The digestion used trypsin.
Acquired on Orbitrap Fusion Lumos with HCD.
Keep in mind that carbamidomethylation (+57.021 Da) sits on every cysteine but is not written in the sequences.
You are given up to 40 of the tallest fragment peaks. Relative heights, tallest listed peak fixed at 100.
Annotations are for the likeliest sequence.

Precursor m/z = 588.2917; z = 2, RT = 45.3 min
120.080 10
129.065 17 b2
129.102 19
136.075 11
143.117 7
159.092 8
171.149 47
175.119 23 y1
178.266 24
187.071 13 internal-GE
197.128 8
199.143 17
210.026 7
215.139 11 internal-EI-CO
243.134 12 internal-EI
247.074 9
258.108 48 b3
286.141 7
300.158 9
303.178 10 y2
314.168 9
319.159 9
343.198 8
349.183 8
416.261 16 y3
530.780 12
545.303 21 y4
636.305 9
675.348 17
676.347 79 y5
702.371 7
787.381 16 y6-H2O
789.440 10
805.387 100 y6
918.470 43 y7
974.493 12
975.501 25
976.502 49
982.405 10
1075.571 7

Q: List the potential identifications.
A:
* AGEIEMELQR: high

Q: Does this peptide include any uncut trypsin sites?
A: None present.

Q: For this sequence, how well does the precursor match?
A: From the calculated m/z, 588.2899, an error of +3.1 ppm follows.